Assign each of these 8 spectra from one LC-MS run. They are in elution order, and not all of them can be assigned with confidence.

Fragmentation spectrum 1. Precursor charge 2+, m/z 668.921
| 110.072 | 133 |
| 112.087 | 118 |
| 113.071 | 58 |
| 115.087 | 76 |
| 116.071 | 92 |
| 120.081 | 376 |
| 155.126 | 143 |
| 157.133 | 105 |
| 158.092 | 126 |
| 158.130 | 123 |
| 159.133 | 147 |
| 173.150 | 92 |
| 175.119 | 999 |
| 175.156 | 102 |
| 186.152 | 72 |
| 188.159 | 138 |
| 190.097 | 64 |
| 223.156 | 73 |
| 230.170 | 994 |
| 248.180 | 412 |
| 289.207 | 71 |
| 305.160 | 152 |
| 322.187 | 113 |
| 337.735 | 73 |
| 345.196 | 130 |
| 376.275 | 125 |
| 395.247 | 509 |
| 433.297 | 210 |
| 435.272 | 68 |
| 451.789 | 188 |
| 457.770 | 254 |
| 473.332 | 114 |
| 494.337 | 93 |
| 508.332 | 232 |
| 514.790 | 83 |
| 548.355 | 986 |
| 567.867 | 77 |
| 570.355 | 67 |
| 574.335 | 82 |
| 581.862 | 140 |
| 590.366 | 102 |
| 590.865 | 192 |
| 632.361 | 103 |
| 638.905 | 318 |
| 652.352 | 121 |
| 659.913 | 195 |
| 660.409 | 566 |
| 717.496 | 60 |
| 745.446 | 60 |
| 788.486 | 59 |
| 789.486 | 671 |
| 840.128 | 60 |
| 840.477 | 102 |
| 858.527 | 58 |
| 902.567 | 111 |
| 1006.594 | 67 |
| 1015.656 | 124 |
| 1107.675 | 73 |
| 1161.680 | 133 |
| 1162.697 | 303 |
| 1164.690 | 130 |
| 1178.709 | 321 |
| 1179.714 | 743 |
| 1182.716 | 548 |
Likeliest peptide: (tmt)-SK(tmt)DLLFR
Assignment confidence: probable, 85%
Could also be: nothing close
What each peak is:
* 112.09 = immonium R-NH3
* 120.08 = immonium F
* 158.09 = y1-NH3
* 175.12 = y1
* 230.17 = intact tag
* 289.21 = a1
* 305.16 = y2-NH3
* 322.19 = y2
* 435.27 = y3
* 451.79 = b4 2+
* 508.33 = b5 2+
* 548.36 = y4
* 581.86 = b6 2+
* 659.91 = p-H2O 2+
* 660.41 = p-NH3 2+
* 789.49 = b3
* 902.57 = b4
* 1015.66 = b5

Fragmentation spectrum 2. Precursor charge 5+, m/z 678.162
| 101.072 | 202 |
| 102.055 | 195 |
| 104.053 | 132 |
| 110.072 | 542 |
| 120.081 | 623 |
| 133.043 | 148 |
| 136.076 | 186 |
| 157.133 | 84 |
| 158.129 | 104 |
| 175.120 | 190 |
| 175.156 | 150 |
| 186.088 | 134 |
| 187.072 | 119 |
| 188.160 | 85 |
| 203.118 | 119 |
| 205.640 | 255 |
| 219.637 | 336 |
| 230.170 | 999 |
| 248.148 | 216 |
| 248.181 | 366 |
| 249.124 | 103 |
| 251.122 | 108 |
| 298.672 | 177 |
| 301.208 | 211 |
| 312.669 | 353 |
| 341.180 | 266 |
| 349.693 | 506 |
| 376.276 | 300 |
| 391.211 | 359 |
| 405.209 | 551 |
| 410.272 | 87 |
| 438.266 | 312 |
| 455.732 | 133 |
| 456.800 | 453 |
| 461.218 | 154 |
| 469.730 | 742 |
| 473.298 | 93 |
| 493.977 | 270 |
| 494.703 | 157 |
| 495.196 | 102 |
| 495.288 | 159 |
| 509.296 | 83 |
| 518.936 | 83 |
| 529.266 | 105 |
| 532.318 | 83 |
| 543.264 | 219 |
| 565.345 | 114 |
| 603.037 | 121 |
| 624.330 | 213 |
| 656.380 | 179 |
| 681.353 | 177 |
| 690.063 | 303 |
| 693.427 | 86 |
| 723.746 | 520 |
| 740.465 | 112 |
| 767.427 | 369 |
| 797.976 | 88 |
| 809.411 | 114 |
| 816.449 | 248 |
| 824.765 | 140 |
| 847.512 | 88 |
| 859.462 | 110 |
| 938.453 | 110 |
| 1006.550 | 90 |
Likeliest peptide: (tmt)-AHGEGQEFMTTC(cam)LVDK(tmt)EEMK(tmt)K(tmt) as its M+2 isotope
Assignment confidence: secure, 99%
Could also be: nothing close
What each peak is:
* 101.07 = immonium Q
* 102.06 = immonium E
* 104.05 = immonium M
* 110.07 = immonium H
* 120.08 = immonium F
* 133.04 = immonium C(cam)
* 186.09 = int. GQ
* 187.07 = int. GE
* 219.64 = b2 2+
* 230.17 = intact tag
* 248.15 = b3 2+
* 301.21 = b1
* 312.67 = b4 2+
* 341.18 = b5 2+
* 376.28 = y1
* 405.21 = b6 2+
* 410.27 = a2
* 438.27 = b2
* 461.22 = b7-NH3 2+
* 469.73 = b7 2+
* 493.98 = y6 3+
* 495.29 = b3
* 532.32 = y7 3+
* 543.26 = b8 2+
* 565.35 = y8 3+
* 603.04 = y9 3+
* 624.33 = b4
* 656.38 = y10 3+
* 681.35 = b5
* 690.06 = y11 3+
* 723.75 = y12 3+
* 740.47 = y6 2+
* 767.43 = y13 3+
* 797.98 = y7 2+
* 809.41 = b6
* 816.45 = y14 3+
* 847.51 = y8 2+
* 859.46 = y15 3+
* 938.45 = b7

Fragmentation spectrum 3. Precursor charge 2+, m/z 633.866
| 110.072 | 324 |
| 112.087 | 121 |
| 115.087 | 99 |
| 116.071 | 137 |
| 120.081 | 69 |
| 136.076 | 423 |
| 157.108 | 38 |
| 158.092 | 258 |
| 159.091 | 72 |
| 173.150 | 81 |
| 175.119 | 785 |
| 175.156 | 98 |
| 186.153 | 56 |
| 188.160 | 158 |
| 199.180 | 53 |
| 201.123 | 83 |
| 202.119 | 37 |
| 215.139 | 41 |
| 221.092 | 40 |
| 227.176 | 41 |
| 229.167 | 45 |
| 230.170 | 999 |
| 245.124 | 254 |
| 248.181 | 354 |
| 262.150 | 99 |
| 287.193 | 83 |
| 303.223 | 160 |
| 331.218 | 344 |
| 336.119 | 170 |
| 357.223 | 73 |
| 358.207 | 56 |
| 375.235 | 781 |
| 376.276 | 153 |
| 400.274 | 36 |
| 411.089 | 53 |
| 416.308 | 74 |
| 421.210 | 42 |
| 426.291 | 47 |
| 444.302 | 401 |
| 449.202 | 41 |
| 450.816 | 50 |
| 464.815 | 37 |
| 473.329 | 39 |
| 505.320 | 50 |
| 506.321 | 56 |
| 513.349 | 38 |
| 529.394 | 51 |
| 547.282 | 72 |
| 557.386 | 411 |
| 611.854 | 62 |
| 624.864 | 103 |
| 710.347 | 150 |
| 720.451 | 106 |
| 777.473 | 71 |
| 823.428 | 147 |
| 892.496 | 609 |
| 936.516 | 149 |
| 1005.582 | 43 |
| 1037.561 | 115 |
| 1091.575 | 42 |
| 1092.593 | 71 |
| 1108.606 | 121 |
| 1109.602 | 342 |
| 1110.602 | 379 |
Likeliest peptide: (tmt)-TLIYGDLSR
Assignment confidence: favoured, 75%
Could also be: nothing close
What each peak is:
* 112.09 = immonium R-NH3
* 136.08 = immonium Y
* 157.11 = y1-H2O
* 158.09 = y1-NH3
* 175.12 = y1
* 199.18 = int. LI-CO
* 201.12 = int. LS
* 221.09 = int. YG
* 227.18 = int. LI
* 230.17 = intact tag
* 245.12 = y2-NH3
* 262.15 = y2
* 303.22 = a1
* 331.22 = b1
* 336.12 = int. YGD
* 357.22 = y3-H2O
* 358.21 = y3-NH3
* 375.24 = y3
* 416.31 = a2
* 426.29 = b2-H2O
* 444.30 = b2
* 449.20 = int. IYGD
* 529.39 = a3
* 547.28 = y5
* 557.39 = b3
* 624.86 = p-H2O 2+
* 710.35 = y6
* 720.45 = b4
* 777.47 = b5
* 823.43 = y7
* 892.50 = b6
* 936.52 = y8
* 1005.58 = b7

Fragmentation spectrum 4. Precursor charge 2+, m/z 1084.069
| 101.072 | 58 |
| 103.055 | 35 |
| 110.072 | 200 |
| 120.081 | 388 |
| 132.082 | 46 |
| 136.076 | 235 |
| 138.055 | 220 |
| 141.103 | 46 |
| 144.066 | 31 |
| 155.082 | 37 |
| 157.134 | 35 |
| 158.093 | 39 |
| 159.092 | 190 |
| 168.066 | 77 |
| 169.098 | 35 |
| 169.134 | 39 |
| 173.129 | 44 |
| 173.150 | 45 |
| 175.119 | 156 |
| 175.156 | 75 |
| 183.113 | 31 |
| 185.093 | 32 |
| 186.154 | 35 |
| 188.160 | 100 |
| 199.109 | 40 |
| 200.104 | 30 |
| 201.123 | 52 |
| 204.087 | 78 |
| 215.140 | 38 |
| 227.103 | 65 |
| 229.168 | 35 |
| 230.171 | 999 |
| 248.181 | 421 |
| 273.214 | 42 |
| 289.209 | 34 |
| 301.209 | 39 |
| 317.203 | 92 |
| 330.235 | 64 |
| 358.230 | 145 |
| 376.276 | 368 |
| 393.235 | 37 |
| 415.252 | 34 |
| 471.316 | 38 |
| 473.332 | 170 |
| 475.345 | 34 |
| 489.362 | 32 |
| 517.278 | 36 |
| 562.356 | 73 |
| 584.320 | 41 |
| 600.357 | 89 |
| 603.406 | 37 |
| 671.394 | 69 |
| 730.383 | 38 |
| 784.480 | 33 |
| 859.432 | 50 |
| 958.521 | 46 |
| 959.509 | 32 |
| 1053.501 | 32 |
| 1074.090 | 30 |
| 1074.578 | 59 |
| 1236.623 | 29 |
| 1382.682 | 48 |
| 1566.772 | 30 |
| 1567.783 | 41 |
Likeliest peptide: (tmt)-QLEALSFNQFLEEVNR as its M+1 isotope
Assignment confidence: uncertain, 55%
Could also be: (tmt)-QLEALSFN(deam)QFLEEVNR, outside chance, 5%
The 1 Da shift has two readings: isotope or deamidation.
What each peak is under the best match:
* 101.07 = immonium Q
* 120.08 = immonium F
* 158.09 = y1-NH3
* 175.12 = y1
* 230.17 = intact tag
* 330.24 = a1
* 358.23 = b1
* 471.32 = b2
* 517.28 = y4
* 600.36 = b3
* 671.39 = b4
* 784.48 = b5
* 1074.58 = p-H2O 2+
* 1382.68 = y11

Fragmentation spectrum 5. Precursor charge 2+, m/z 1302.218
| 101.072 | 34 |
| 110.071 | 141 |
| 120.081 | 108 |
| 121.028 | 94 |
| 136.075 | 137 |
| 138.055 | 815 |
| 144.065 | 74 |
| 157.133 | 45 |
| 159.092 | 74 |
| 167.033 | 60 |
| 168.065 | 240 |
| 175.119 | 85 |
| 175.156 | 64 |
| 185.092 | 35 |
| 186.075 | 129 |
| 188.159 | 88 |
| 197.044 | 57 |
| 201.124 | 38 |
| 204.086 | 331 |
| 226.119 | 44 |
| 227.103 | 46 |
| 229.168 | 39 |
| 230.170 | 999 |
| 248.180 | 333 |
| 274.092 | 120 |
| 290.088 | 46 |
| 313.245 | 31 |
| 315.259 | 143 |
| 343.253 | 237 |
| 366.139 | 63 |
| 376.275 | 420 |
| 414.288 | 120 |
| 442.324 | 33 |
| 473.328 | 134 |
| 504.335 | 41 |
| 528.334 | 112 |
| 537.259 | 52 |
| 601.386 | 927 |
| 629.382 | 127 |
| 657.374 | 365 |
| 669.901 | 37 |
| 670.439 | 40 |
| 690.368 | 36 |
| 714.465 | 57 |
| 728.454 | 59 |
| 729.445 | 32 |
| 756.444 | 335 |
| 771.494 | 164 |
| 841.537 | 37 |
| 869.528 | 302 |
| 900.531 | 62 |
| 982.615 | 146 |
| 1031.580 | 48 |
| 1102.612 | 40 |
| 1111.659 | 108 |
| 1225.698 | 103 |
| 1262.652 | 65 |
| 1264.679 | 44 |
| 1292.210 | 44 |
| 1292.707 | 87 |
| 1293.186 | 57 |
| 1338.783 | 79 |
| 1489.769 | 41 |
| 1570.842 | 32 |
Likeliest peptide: (tmt)-LANEVLLENIC(cam)AMEGLPQK(tmt) as its M+3 isotope
Assignment confidence: secure, 99%
Could also be: nothing close
What each peak is:
* 101.07 = immonium Q
* 226.12 = int. PQ
* 230.17 = intact tag
* 315.26 = a1
* 343.25 = b1
* 376.28 = y1
* 414.29 = b2
* 504.34 = y2
* 528.33 = b3
* 601.39 = y3
* 629.38 = a4
* 657.37 = b4
* 714.47 = y4
* 728.45 = a5
* 756.44 = b5
* 771.49 = y5
* 841.54 = a6
* 869.53 = b6
* 900.53 = y6
* 982.62 = b7
* 1031.58 = y7
* 1102.61 = y8
* 1111.66 = b8
* 1225.70 = b9
* 1262.65 = y9
* 1292.21 = p-NH3 2+
* 1292.71 = p-NH3 2+ 13C
* 1338.78 = b10
* 1489.77 = y11

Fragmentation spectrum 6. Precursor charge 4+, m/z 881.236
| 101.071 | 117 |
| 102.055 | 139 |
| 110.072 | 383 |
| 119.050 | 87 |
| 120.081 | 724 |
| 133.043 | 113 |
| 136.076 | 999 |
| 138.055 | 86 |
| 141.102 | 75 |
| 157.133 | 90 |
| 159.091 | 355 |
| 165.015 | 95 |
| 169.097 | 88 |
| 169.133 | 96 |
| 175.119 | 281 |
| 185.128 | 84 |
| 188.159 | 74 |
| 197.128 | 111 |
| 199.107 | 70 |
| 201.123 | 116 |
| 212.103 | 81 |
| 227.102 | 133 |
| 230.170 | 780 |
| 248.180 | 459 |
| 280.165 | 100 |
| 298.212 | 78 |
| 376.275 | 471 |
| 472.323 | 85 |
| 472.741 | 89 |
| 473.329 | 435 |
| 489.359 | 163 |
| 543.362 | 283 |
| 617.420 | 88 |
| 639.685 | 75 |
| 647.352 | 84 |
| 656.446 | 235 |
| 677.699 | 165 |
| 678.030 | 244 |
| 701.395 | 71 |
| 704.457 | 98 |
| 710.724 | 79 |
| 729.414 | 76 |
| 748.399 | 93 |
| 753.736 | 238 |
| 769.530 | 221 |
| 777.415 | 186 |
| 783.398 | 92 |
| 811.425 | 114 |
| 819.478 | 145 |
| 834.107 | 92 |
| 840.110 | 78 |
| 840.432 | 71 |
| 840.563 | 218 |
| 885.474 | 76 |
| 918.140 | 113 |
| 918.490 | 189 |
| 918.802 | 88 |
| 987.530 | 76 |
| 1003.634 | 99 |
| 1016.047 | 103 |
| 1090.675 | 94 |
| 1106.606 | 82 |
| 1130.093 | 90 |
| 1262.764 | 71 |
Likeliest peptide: (tmt)-NRWEEPNQK(tmt)LYNVEATSYALLALLAR as its M+1 isotope
Assignment confidence: probable, 90%
Could also be: nothing close
What each peak is:
* 101.07 = immonium Q
* 102.06 = immonium E
* 136.08 = immonium Y
* 159.09 = immonium W
* 175.12 = y1
* 230.17 = intact tag
* 298.21 = int. ALL
* 472.32 = y4
* 472.74 = b5 2+
* 543.36 = y5
* 639.69 = b11 3+
* 656.45 = y6
* 677.70 = b12 3+
* 678.03 = b12 3+ 13C
* 710.72 = b13 3+
* 753.74 = b14 3+
* 769.53 = y7
* 777.42 = b15 3+
* 840.11 = b17 3+
* 840.56 = y8
* 918.14 = b19 3+
* 1003.63 = y9
* 1016.05 = b12 2+
* 1090.68 = y10
* 1130.09 = b14 2+

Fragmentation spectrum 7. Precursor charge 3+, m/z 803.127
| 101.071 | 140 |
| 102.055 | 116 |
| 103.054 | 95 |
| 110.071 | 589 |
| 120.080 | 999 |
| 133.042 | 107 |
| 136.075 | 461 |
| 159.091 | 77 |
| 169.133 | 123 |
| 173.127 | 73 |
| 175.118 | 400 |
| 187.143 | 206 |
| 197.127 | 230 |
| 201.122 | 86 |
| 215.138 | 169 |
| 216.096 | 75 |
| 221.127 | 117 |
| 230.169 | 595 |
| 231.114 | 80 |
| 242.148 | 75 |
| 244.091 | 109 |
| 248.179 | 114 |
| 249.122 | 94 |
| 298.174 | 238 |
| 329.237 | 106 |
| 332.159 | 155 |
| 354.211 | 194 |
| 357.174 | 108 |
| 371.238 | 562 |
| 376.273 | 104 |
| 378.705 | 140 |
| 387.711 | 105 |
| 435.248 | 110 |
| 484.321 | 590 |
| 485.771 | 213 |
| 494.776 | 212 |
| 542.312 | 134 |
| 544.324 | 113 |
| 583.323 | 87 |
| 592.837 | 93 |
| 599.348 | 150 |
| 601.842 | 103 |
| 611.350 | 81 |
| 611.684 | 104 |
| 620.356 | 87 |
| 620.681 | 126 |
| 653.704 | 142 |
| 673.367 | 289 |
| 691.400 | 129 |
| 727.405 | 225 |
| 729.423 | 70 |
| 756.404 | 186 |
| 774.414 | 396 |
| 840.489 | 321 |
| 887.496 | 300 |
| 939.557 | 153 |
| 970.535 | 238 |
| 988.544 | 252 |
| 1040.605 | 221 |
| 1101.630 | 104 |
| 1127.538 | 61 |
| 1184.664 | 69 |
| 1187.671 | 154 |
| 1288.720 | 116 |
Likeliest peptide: unassigned

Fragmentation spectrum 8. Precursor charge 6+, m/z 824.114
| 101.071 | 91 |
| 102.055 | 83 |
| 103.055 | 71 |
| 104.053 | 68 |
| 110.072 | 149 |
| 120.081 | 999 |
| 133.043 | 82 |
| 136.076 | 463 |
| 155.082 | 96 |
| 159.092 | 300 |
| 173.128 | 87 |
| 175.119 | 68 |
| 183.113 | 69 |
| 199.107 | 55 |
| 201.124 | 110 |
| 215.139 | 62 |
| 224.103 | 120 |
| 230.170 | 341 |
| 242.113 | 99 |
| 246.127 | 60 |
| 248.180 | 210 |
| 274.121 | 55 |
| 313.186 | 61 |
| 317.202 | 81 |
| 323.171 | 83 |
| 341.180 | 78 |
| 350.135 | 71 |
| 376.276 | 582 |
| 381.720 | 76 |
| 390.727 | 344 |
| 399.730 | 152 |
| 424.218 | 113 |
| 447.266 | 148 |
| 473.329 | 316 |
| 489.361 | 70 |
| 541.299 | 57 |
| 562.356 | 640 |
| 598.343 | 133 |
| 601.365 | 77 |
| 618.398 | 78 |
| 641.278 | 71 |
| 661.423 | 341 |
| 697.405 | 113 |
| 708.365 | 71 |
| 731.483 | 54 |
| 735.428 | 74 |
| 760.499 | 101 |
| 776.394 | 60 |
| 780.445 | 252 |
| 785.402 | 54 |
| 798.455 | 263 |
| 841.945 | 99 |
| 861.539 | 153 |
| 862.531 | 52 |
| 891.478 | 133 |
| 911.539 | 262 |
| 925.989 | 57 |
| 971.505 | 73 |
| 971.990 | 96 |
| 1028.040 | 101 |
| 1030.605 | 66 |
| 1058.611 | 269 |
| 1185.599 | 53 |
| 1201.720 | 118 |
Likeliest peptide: (tmt)-SPPSVTLFPPSTEELN(deam)GNK(tmt)ATLVC(cam)LISDFYPGSVTVVWK(tmt) as its M+1 isotope
Assignment confidence: favoured, 70%
Could also be: (tmt)-SPPSVTLFPPSTEELNGN(deam)K(tmt)ATLVC(cam)LISDFYPGSVTVVWK(tmt) as its M+1 isotope, outside chance, 10%; (tmt)-SPPSVTLFPPSTEELNGNK(tmt)ATLVC(cam)LISDFYPGSVTVVWK(tmt) as its M+2 isotope, outside chance, 10%
The 1 Da shift has two readings: isotope or deamidation.
What each peak is under the best match:
* 102.06 = immonium E
* 120.08 = immonium F
* 133.04 = immonium C(cam)
* 136.08 = immonium Y
* 155.08 = int. PG
* 159.09 = immonium W
* 173.13 = int. VT-CO
* 183.11 = int. VT-H2O
* 201.12 = int. VT
* 215.14 = int. TL
* 224.10 = int. PGS-H2O
* 230.17 = intact tag
* 242.11 = int. PGS
* 246.13 = int. C(cam)L-CO
* 274.12 = int. C(cam)L
* 317.20 = b1
* 341.18 = int. PGSV
* 350.14 = int. SDF
* 376.28 = y1
* 541.30 = int. PGSVTV
* 562.36 = y2
* 598.34 = b4
* 601.37 = y9 2+
* 641.28 = int. PPSTEE
* 661.42 = y3
* 697.41 = b5
* 760.50 = y4
* 780.45 = b6-H2O
* 798.46 = b6
* 861.54 = y5
* 911.54 = b7
* 1030.61 = y7-NH3
* 1058.61 = b8
* 1201.72 = y9

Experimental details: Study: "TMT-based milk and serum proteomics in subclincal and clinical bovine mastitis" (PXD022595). Material from Bos taurus was analysed. Conditions of this sample: material: serum. For digestion, trypsin was used. Tandem mass spectra were obtained on Q Exactive.